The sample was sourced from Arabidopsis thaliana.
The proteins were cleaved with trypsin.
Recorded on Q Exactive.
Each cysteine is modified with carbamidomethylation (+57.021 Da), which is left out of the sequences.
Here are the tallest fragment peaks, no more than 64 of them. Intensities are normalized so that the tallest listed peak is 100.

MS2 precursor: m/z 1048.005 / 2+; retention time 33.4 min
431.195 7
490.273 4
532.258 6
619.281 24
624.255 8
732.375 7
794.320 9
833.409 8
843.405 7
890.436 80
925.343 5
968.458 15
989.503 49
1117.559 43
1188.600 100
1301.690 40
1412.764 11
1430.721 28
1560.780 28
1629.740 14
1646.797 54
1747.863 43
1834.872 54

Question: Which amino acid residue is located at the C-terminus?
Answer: R, arginine.

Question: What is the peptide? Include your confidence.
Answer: M[+15.9949]ISTSEEIAQVGTISANGDR 0.99

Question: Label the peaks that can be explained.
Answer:
1188.600 → y12
890.436 → y9
1646.797 → y16
1834.872 → y18
989.503 → y10
1117.559 → y11
1747.863 → y17
1301.690 → y13
1430.721 → y14
619.281 → y6
1629.740 → y16-NH3
794.320 → b7
833.409 → y8
732.375 → y7
431.195 → b4-H2O
532.258 → y5

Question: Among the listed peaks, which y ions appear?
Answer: y5, y6, y7, y8, y9, y10, y11, y12, y13, y14, y16, y17 and y18.

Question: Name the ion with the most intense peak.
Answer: The peak at m/z 1188.600 is y12: the last 12 residues (AQVGTISANGDR), charge 1+.

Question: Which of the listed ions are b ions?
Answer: b7.

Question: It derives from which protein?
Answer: Chaperonin CPN60-like 1, mitochondrial (At2g33210, Q8L7B5), residues 168 to 187 (other genes whose proteins hold it: 3).